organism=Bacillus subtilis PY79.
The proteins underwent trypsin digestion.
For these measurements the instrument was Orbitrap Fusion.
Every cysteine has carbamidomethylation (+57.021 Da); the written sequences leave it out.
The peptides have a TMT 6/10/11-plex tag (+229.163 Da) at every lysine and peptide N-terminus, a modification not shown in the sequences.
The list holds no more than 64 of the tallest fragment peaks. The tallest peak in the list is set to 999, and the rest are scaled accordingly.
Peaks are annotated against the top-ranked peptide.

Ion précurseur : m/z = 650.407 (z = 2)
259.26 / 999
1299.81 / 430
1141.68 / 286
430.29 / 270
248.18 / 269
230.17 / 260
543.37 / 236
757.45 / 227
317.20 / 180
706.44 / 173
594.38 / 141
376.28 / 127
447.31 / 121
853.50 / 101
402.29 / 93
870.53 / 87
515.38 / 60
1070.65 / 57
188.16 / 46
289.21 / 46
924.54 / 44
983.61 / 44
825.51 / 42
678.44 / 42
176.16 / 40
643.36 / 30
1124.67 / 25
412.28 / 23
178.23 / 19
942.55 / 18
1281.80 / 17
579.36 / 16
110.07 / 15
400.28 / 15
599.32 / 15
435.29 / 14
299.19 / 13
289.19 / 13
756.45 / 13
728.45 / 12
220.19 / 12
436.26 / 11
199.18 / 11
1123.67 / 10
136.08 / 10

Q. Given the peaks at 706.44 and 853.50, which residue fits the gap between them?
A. Taking the difference yields 147.06, in agreement with phenylalanine (F), residue mass 147.07.

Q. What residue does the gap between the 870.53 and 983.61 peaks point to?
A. Gap of 113.08 observed, consistent with residue mass 113.08 for leucine or isoleucine (L/I).

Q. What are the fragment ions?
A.
- 376.28: y1 +K
- 447.31: y2 +A
- 594.38: y3 +F
- 757.45: y4 +Y
- 870.53: y5 +I
- 983.61: y6 +L
- 317.20: b1 +S
- 430.29: b2 +L
- 543.37: b3 +I
- 706.44: b4 +Y
- 853.50: b5 +F
- 924.54: b6 +A
- 412.28: b2-H2O
- 289.21: a1
- 402.29: a2
- 515.38: a3
- 678.44: a4
- 825.51: a5
- 1299.81: precursor
- 136.08: imm(Y)
- 230.17: tag ion

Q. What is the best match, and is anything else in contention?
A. SLIYFAK
Confidence: very high, 99%